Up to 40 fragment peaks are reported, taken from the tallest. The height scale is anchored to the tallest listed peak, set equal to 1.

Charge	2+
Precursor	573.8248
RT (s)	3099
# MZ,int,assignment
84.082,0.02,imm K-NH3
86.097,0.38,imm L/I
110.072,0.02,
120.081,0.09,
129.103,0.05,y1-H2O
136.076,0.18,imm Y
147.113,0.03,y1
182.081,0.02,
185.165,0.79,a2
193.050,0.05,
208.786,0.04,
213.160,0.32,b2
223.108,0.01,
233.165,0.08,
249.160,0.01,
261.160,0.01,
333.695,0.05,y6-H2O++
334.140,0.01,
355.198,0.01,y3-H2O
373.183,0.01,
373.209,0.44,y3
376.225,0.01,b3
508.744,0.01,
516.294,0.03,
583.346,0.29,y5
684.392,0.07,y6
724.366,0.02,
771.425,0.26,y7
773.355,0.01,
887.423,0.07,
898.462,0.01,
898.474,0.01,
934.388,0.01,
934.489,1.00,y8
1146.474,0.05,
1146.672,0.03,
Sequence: VIYSTPLPEK
Chance of being right: 0.99
Calculated mass: 1145.6332 Da
Error: +1.6 ppm
Intensity explained: 86%
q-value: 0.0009
Protein match: Krueppel-like factor 3 (KLF3, P57682)
Organism: Homo sapiens
Neutral mass: 1145.635 Da
Residues whose order the peaks leave open: V1-I2, P6-L7, P8-E9

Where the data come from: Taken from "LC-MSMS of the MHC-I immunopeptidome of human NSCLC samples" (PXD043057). The origin of the sample is Homo sapiens. Experimental condition: material: lung tumor tissue; clinical group: non-small cell lung carcinoma; extract: MHC class I immunoprecipitation (W6/32), eluted peptides. Digestion protocol: none (no protease). Acquired on orbitrap.